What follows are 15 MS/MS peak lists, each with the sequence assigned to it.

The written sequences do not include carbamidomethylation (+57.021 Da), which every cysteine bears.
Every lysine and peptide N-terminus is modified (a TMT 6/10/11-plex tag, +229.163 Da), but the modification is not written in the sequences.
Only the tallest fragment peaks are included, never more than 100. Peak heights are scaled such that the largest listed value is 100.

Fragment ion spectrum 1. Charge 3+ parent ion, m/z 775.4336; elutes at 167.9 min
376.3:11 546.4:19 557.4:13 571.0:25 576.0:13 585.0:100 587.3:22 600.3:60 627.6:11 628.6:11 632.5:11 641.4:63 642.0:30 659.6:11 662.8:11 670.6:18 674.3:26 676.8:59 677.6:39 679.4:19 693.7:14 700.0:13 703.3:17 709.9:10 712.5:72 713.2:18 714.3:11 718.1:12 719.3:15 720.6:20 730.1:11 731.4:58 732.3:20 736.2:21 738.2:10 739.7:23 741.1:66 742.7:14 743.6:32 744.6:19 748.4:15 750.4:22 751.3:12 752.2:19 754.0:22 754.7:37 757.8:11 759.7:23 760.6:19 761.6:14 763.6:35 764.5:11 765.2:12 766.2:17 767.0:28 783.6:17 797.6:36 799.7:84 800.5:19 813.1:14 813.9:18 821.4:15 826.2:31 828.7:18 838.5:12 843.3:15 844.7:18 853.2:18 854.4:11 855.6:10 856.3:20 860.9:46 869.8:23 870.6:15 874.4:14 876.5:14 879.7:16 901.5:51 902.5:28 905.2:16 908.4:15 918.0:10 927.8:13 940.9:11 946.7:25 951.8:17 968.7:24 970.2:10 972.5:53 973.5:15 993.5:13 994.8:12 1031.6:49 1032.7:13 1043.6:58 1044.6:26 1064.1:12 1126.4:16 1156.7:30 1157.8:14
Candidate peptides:
1. TFAGNTPLHLAAGLGSPTLTR	99%
Matched intensity: 40%
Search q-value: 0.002
Neutral mass: 2323.279 Da
Peak labels:
585.0  b9++
587.3  y5
641.4  b10++
674.3  y6
676.8  b11++
712.5  b12++
731.4  y7
732.3  y7 13C
741.1  b13++
797.6  b14++
821.4  b6
826.2  b15++
901.5  y9
902.5  y9 13C
918.0  b17++
968.7  b18++
972.5  y10
973.5  y10 13C
1031.6  b8
1032.7  b8 13C
1043.6  y11
1044.6  y11 13C
1156.7  y12
1157.8  y12 13C

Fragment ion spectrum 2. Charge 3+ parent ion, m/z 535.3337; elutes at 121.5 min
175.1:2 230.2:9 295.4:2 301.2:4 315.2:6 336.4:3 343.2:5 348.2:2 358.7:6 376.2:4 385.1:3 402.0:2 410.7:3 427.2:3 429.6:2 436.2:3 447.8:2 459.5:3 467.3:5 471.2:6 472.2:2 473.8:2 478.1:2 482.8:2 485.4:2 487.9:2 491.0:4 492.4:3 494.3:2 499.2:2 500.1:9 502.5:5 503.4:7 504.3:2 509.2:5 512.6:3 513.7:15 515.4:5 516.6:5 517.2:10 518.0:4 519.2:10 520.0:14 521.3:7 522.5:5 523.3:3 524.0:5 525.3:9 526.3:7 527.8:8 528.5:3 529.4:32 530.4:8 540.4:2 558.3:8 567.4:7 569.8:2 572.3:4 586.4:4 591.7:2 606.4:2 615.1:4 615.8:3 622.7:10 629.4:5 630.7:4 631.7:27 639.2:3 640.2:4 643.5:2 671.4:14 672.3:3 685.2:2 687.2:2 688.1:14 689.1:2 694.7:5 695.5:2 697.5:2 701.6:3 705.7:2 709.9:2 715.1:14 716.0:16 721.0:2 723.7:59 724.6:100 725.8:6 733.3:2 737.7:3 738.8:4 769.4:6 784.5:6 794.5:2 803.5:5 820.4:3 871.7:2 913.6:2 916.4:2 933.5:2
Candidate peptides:
1. IQSILSSGGKR	99%
Matched intensity: 17%
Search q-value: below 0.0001
Neutral mass: 1602.979 Da
Peak labels:
175.1  y1
343.2  b1
529.4  parent-H2O+++
558.3  b3
622.7  y10-H2O++ or y10-NH3++
631.7  y10++
671.4  b4
672.3  b4 13C
784.5  b5
820.4  y6
933.5  y7

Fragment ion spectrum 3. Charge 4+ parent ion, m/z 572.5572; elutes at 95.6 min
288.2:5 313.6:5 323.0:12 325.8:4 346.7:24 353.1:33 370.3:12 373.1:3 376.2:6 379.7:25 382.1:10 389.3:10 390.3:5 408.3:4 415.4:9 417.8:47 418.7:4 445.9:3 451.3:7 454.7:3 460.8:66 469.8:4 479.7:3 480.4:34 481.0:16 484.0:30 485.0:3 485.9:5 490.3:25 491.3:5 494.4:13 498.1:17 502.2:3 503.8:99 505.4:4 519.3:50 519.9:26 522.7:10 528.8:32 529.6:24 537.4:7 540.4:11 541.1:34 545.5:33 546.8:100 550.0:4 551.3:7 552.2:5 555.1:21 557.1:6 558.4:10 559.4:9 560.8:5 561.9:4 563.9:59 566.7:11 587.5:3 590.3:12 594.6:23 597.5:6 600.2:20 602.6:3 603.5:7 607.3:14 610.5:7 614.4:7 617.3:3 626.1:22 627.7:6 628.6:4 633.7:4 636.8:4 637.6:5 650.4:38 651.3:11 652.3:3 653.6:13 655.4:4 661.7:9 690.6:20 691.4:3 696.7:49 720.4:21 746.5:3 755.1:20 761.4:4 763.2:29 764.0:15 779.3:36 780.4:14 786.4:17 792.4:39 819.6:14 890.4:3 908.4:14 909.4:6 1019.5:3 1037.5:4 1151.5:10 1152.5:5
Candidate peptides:
1. EKLHAVNEEECTTLR	99%
Matched intensity: 45%
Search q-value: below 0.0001
Neutral mass: 2286.200 Da
Peak labels:
288.2  y2
389.3  y3
415.4  b3++
417.8  b7+++
460.8  b8+++
484.0  b4++
490.3  y4
491.3  y4 13C
503.8  b9+++
519.3  y8++
546.8  b10+++
600.2  b11+++
626.1  b7++ or y10++
650.4  y5
651.3  y5 13C
661.7  y11++ or b13-H2O+++
690.6  b8++
755.1  b9++
761.4  y6-H2O
779.3  y6
780.4  y6 13C
786.4  y13++
819.6  b10++
908.4  y7
909.4  y7 13C
1037.5  y8
1151.5  y9
1152.5  y9 13C

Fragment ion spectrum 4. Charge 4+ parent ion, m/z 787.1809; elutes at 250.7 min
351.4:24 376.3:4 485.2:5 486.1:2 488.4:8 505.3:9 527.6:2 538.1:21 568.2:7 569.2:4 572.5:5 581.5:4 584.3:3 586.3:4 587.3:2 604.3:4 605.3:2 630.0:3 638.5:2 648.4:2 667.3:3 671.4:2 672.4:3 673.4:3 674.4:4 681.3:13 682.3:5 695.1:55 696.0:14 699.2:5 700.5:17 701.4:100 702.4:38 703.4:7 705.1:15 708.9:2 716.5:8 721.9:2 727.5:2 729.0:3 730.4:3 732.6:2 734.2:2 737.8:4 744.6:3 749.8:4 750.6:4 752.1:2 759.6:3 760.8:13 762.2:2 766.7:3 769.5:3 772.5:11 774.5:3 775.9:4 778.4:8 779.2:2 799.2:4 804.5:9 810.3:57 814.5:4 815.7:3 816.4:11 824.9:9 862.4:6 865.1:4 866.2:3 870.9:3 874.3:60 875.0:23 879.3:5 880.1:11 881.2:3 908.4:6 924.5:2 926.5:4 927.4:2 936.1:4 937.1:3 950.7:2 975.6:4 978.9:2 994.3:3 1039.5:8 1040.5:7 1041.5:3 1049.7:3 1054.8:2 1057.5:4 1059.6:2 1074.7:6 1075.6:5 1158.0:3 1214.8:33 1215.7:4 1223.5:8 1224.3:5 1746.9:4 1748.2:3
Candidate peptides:
1. VFSAVELVSNIMQVPEEETIPVEK	99%
Matched intensity: 46%
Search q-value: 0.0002
Neutral mass: 3144.694 Da
Peak labels:
351.4  y4++
376.3  y1
505.3  y2
538.1  b8++
604.3  y3
695.1  b11++
700.5  y10++
701.4  y4
702.4  y4 13C
760.8  b12++
814.5  y5
824.9  b13++
862.4  b6
874.3  b14++
936.1  y14++
975.6  b7
1074.7  b8
1223.5  b20++
1746.9  b14

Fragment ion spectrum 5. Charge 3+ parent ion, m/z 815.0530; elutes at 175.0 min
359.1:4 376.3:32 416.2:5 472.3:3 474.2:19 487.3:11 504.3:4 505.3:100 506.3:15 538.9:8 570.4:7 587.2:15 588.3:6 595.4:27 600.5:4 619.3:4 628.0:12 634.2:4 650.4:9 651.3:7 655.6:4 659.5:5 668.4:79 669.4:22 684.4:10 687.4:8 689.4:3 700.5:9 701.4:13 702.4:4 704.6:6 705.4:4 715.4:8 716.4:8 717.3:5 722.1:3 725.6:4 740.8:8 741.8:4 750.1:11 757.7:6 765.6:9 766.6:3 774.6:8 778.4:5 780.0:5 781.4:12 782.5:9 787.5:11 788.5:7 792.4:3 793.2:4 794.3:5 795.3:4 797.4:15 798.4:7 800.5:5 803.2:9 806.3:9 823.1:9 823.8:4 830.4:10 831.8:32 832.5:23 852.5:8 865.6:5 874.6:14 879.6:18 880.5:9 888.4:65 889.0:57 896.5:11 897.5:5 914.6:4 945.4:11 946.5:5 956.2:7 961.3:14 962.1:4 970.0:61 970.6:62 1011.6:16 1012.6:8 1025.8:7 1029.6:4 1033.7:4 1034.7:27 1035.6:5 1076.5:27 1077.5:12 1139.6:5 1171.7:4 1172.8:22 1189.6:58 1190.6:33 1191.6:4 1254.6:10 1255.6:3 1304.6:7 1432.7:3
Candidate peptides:
1. WNGNEDMIDQDDLYEK	99%
Matched intensity: 62%
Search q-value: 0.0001
Neutral mass: 2442.137 Da
Peak labels:
376.3  y1
416.2  b1
487.3  y2-H2O
505.3  y2
506.3  y2 13C
587.2  b3
588.3  b3 13C
595.4  b8++
628.0  y8++
650.4  y3-H2O
668.4  y3
669.4  y3 13C
684.4  y9++ or b4-NH3
701.4  b4
702.4  b4 13C
750.1  y10++
774.6  b11++
781.4  y4
823.1  b12-H2O++
830.4  b5
831.8  b12++
879.6  b13-H2O++ or y5-NH3
888.4  b13++
896.5  y5
897.5  y5 13C
945.4  b6
946.5  b6 13C
970.0  b14++
1011.6  y6
1012.6  y6 13C
1034.7  b15++
1076.5  b7
1077.5  b7 13C
1139.6  y7
1189.6  b8
1190.6  b8 13C
1254.6  y8
1255.6  y8 13C
1304.6  b9
1432.7  b10

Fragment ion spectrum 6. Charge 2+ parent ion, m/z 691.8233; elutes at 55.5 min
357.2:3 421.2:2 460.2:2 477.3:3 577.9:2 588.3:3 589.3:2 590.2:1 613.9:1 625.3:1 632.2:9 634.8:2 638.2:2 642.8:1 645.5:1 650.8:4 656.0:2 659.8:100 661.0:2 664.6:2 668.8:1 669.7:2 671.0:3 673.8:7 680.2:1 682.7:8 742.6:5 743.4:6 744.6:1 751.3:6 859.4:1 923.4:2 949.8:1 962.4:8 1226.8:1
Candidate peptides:
1. TEGDSQDM[Oxidation]VR	90%
Matched intensity: 18%
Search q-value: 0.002
Neutral mass: 1381.632 Da
Peak labels:
421.2  y3
632.2  b4
682.7  parent-H2O++
751.3  y6
923.4  y8
962.4  b7

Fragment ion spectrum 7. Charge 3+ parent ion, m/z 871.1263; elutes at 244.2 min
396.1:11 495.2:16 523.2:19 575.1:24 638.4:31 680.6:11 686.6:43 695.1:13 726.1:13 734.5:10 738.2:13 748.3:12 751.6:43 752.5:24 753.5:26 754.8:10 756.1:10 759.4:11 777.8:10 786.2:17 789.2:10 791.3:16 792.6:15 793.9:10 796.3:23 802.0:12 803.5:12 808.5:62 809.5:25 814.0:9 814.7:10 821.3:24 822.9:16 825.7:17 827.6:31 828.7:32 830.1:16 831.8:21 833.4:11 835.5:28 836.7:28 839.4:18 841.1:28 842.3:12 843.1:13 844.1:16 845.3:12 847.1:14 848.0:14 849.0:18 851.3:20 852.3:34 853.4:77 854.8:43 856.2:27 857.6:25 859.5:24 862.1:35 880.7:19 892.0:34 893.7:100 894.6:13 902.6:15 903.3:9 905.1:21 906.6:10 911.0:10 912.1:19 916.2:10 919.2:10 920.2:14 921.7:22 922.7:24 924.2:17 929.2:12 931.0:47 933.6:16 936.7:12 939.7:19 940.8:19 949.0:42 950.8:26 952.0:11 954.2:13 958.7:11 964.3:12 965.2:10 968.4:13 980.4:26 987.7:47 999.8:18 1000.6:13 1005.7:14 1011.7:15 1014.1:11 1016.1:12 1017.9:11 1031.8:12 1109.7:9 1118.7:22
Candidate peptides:
1. FSEDAFNTTFISTIGIDFK	90%
Matched intensity: 23%
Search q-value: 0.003
Neutral mass: 2610.357 Da
Peak labels:
523.2  y2
638.4  y3
686.6  b10-H2O++
751.6  y4
752.5  y4 13C
808.5  y5
809.5  y5 13C
893.7  b14-H2O++
902.6  b14++
931.0  b15++
987.7  b16++
1109.7  y8

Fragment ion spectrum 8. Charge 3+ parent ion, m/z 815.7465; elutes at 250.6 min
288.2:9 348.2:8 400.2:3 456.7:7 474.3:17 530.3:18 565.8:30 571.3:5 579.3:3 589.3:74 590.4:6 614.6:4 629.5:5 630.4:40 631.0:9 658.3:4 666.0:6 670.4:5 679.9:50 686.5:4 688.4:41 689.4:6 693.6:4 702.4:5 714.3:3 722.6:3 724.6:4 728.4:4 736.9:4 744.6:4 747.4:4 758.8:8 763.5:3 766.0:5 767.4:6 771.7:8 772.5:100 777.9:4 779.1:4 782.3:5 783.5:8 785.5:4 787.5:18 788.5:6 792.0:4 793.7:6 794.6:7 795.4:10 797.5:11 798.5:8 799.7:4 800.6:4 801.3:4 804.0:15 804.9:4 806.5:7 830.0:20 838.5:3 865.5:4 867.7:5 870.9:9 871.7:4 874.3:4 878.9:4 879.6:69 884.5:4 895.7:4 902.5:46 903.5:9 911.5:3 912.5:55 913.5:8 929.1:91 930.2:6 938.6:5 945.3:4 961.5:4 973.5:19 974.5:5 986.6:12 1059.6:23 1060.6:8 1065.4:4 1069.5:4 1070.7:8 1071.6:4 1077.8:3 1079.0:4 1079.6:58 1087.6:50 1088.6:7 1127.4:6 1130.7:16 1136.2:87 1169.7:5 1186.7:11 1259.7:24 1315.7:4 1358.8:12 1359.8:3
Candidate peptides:
1. YDASFVFAEVNADVVDWIR	99%
Matched intensity: 78%
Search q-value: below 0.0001
Neutral mass: 2444.218 Da
Peak labels:
288.2  y2
474.3  y3
530.3  b7++
565.8  b8++
571.3  y4-H2O
579.3  b3
589.3  y4
590.4  y4 13C
630.4  b9++
658.3  y11++
670.4  y5-H2O
679.9  b10++
688.4  y5
689.4  y5 13C
736.9  b11++
767.4  y13++
772.5  b12++
787.5  y6
788.5  y6 13C
795.4  b5-H2O
830.0  b13++
879.6  b14++
902.5  y7
903.5  y7 13C
912.5  b6
913.5  b6 13C
929.1  b15++
973.5  y8
974.5  y8 13C
986.6  b16++
1059.6  b7
1060.6  b7 13C
1079.6  b17++
1087.6  y9
1088.6  y9 13C
1130.7  b8
1136.2  b18++
1186.7  y10
1259.7  b9
1315.7  y11
1358.8  b10
1359.8  b10 13C

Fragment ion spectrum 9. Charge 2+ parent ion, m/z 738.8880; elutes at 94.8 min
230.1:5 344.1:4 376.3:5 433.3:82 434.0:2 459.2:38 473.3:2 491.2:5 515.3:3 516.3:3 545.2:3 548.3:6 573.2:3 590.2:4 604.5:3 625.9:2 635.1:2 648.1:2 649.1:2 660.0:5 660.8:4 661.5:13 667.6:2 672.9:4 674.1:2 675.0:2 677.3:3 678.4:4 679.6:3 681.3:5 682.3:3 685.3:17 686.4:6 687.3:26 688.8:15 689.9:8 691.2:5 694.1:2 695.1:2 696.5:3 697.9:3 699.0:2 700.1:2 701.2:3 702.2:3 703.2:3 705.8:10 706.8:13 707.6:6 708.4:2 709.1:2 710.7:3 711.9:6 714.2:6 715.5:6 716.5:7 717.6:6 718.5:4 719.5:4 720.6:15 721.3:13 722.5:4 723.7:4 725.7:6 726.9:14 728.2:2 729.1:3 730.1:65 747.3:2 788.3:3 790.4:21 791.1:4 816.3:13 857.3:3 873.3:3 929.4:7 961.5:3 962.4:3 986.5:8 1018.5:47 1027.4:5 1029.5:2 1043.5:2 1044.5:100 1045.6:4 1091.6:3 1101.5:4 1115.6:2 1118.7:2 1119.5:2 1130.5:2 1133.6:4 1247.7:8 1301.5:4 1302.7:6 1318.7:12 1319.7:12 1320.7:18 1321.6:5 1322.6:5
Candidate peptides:
1. NDGGNELDGK	99%
Matched intensity: 54%
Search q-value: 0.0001
Neutral mass: 1475.761 Da
Peak labels:
344.1  b1
376.3  y1
433.3  y2
459.2  b2
516.3  b3
548.3  y3
573.2  b4
661.5  y4
687.3  b5
730.1  parent-H2O++
790.4  y5
816.3  b6
929.4  b7
961.5  y7
1018.5  y8
1027.4  b8-NH3
1044.5  b8
1045.6  b8 13C
1101.5  b9
1115.6  y9-H2O
1133.6  y9

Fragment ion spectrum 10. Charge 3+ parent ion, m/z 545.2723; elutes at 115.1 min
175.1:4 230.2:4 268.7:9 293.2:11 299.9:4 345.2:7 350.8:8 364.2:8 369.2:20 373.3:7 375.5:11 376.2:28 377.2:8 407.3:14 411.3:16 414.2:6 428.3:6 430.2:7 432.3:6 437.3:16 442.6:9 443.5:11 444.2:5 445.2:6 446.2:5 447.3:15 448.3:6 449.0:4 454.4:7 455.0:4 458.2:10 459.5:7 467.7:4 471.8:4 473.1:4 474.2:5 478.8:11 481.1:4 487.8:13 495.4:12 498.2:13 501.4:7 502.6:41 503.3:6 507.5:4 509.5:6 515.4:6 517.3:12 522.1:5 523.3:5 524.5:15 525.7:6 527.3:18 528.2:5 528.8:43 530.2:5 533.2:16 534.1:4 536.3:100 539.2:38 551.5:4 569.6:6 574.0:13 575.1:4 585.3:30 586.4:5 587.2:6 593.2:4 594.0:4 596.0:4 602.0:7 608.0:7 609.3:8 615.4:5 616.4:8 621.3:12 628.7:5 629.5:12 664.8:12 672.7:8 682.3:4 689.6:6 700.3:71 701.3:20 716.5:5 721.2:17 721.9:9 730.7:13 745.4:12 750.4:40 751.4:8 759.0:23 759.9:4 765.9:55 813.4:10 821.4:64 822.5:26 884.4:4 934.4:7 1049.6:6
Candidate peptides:
1. DLYEAIDSEGHR	99%
Matched intensity: 36%
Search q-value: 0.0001
Neutral mass: 1632.795 Da
Peak labels:
175.1  y1
293.2  y5++
345.2  b1
350.8  y6++
369.2  y3
407.3  y7++
442.6  y8++
458.2  b2
498.2  y4
539.2  parent-H2O+++
585.3  y5
586.4  y5 13C
621.3  b3
700.3  y6
701.3  y6 13C
730.7  b11++
750.4  b4
751.4  b4 13C
813.4  y7
821.4  b5
822.5  b5 13C
884.4  y8
934.4  b6
1049.6  b7

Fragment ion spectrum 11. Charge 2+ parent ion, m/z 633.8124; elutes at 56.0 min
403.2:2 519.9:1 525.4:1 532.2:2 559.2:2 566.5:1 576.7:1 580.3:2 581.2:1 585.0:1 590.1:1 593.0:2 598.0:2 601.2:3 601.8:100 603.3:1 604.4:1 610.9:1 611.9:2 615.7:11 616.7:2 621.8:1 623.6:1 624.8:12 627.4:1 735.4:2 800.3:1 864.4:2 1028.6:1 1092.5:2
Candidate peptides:
1. QM[Oxidation]TEEVER	90%
Matched intensity: 11%
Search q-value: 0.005
Neutral mass: 1265.610 Da
Peak labels:
532.2  y4
624.8  parent-H2O++
735.4  b4
1092.5  b7

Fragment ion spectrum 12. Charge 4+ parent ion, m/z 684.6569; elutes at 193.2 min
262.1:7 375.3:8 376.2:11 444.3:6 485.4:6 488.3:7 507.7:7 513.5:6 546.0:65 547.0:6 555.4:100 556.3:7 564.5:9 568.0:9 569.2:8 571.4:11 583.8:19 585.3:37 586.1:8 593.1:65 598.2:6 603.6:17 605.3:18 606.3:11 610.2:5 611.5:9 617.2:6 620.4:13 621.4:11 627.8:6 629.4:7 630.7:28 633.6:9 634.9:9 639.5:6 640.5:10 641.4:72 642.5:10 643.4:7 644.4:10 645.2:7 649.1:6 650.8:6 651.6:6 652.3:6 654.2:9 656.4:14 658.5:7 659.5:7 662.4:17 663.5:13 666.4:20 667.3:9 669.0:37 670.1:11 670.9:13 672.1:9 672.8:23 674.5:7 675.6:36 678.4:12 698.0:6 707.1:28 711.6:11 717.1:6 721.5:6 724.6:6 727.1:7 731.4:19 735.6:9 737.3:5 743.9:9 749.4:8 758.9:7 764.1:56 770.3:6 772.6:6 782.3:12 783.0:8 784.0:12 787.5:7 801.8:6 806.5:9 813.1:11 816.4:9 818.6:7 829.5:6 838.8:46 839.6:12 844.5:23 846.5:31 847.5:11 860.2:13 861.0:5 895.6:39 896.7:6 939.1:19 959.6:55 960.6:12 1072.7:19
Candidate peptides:
1. GKVASLIGVEGGHLIDSSLGVLR	99%
Matched intensity: 31%
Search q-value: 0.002
Neutral mass: 2734.598 Da
Peak labels:
444.3  y4
564.5  b7++
593.1  b8++ or b14+++
605.3  y11++
641.4  y19+++
644.4  y6 or b2
662.4  y13++
669.0  b16+++
707.1  b10++
731.4  y7
735.6  b11++
764.1  b12++
846.5  y8
847.5  y8 13C
959.6  y9
960.6  y9 13C
1072.7  y10

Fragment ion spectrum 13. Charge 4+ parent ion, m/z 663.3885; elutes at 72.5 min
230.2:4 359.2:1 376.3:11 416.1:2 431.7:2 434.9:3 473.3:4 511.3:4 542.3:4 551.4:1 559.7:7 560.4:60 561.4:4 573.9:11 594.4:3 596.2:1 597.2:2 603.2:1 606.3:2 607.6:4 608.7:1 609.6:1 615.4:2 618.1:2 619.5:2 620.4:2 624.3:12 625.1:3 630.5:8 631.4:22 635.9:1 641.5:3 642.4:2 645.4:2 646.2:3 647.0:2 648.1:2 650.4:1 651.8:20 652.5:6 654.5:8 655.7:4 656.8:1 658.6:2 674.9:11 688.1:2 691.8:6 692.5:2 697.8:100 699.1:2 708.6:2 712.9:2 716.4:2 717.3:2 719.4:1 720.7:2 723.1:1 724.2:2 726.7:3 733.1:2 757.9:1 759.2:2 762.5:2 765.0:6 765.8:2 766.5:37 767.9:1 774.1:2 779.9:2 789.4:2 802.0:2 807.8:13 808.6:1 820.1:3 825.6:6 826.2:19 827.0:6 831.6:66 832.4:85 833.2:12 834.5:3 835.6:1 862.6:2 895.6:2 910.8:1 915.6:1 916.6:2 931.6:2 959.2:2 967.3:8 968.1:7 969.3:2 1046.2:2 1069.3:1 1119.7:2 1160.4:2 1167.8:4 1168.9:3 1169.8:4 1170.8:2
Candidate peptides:
1. EKGGKDNDKSDSPK	99%
Matched intensity: 36%
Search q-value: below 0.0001
Neutral mass: 2649.525 Da
Peak labels:
376.3  y1
473.3  y2
542.3  y3-H2O
560.4  y3
561.4  y3 13C
594.4  b5++
618.1  y7++
651.8  b6++
674.9  y8++
697.8  b11+++
766.5  b8++
1169.8  b5-H2O

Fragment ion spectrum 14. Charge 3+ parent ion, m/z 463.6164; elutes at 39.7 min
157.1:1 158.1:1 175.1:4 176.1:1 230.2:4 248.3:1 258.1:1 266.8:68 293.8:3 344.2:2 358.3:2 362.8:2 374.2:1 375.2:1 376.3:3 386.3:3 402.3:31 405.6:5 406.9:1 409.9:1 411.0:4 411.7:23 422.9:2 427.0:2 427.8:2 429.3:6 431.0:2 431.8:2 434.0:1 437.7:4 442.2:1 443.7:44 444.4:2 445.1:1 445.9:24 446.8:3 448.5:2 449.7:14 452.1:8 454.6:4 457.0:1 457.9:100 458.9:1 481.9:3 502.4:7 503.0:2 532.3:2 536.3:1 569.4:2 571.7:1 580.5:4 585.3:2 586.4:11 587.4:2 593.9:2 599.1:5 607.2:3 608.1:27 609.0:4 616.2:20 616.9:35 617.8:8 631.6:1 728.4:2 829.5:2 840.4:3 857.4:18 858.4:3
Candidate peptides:
1. RAEAAEKR	95%
Matched intensity: 50%
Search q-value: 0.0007
Neutral mass: 1387.827 Da
Peak labels:
175.1  y1
266.8  y2++
293.8  b3++
386.3  b1
402.3  y5++
457.9  parent-H2O+++
502.4  y7++
569.4  b3-NH3
586.4  b3
587.4  b3 13C
608.1  b7++
857.4  b6
858.4  b6 13C

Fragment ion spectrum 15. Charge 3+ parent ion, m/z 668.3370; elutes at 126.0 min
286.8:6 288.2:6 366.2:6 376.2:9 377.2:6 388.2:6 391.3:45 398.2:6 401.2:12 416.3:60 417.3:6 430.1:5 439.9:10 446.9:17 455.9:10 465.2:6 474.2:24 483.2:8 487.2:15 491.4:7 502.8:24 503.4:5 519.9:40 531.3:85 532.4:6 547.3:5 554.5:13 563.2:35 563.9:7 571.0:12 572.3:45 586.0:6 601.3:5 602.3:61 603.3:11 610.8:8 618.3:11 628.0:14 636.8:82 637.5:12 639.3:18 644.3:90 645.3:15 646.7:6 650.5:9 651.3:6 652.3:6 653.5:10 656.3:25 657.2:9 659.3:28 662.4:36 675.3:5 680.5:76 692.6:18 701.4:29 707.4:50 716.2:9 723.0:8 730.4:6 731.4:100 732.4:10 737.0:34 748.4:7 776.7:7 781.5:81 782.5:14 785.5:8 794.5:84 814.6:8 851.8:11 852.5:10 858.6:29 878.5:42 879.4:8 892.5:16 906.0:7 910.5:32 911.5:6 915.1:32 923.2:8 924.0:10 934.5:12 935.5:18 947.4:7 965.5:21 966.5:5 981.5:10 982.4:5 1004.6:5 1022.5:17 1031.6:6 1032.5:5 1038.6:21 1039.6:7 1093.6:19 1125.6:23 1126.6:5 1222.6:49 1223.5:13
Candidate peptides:
1. GTVDEFSGAEHIDQLR	99%
Matched intensity: 73%
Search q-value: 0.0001
Neutral mass: 2001.989 Da
Peak labels:
288.2  y2
376.2  y10+++
388.2  b2
391.3  y6++
398.2  y3-H2O
416.3  y3
417.3  y3 13C
455.9  y7++
487.2  b3
491.4  y8++
502.8  b8-H2O++
519.9  y9++
531.3  y4
532.4  y4 13C
547.3  b9++
554.5  y10-H2O++
563.2  y10++
602.3  b4
603.3  b4 13C
628.0  y11-H2O++
636.8  y11++
644.3  y5
645.3  y5 13C
662.4  parent-H2O+++
680.5  b11++
701.4  y12++
731.4  b5
732.4  b5 13C
737.0  b12++
781.5  y6
782.5  y6 13C
794.5  b13++
858.6  b14++
878.5  b6
879.4  b6 13C
892.5  y7-H2O
910.5  y7
911.5  y7 13C
915.1  b15++
947.4  b7-H2O
965.5  b7
966.5  b7 13C
981.5  y8
982.4  y8 13C
1022.5  b8
1038.6  y9
1039.6  y9 13C
1093.6  b9
1125.6  y10
1126.6  y10 13C
1222.6  b10
1223.5  b10 13C

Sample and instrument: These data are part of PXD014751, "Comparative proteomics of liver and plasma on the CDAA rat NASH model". Species of origin: Rattus norvegicus. Sample details: strain: Han Wistar (RjHan:WI); time: 12 weeks on diet; diet: CDAA and CSAA animals mixed in one TMT plex. Protein cleavage by trypsin. Setup: Orbitrap Fusion Lumos, CID. Fragments were measured at unit resolution, so match them within 0.5 m/z.